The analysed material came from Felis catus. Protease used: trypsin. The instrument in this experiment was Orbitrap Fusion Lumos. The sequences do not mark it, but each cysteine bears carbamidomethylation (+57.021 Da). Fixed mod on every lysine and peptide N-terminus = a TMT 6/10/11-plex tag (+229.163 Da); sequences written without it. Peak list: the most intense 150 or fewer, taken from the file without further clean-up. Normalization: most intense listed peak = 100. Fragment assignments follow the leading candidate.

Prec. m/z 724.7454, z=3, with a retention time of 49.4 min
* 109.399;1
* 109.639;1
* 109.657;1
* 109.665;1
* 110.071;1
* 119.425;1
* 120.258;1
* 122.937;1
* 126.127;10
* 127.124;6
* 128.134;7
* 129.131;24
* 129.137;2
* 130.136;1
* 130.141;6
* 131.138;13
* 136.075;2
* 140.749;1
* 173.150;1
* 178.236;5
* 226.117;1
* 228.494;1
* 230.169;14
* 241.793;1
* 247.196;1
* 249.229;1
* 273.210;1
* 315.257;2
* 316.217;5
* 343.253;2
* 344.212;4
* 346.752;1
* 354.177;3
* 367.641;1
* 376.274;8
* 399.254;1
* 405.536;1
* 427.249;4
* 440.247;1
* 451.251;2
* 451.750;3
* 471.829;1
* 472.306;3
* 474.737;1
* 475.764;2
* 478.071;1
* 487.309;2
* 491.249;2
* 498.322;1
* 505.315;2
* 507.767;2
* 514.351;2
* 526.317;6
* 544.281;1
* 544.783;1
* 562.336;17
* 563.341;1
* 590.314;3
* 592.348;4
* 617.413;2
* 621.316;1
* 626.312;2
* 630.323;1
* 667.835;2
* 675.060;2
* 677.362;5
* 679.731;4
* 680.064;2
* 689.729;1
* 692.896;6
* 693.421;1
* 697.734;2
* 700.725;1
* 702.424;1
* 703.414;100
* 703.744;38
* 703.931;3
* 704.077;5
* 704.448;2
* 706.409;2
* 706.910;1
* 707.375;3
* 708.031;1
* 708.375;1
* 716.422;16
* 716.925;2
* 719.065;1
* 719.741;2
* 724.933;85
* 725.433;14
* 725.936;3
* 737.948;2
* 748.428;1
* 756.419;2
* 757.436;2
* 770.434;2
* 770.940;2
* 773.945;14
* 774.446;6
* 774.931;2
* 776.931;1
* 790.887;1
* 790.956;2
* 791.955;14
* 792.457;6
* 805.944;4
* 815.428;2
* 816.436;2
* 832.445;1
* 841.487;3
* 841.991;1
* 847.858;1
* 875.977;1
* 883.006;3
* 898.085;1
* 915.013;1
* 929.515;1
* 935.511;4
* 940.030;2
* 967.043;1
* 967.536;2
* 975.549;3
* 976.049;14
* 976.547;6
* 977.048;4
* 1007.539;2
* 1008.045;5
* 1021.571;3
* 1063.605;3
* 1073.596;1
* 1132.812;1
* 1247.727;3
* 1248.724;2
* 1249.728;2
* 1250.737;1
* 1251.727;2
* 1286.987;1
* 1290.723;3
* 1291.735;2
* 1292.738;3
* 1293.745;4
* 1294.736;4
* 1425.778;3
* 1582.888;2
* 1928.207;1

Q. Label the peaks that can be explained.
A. 376.274 = y1 +K; 505.315 = y2 +E; 562.336 = y3 +G; 1582.888 = y12; 791.955 = y12 2+; 841.487 = y13 2+ +V; 915.013 = y14 2+ +M(ox); 344.212 = b1 +N; 491.249 = b2 +M(ox); 590.314 = b3 +V; 815.428 = b5 +PQ; 805.944 = b12 2+; 487.309 = y2-H2O; 929.515 = y6-NH3; 883.006 = y14-CH4SO 2+; 427.249 = b2-CH4SO; 526.317 = b3-CH4SO; 1063.605 = b8-CH4SO; 316.217 = a1; 703.414 = precursor-CH4SO 3+; 719.065 = precursor-NH3 3+; 230.169 = cleaved tag; 126.127 = reporter; 127.124 = reporter; 128.134 = reporter; 129.131 = reporter; 129.137 = reporter; 130.136 = reporter; 130.141 = reporter; 131.138 = reporter; 563.341 = y3 M+1; 703.744 = precursor-CH4SO 3+ M+1; 704.077 = precursor-CH4SO 3+ M+2; 792.457 = y12 2+ M+1; 841.991 = y13 2+ M+1

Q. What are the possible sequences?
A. NM(ox)VPQQALVVREGEK [very strong, 99%]

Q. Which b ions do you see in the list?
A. b1, b2, b3, b5 and b12.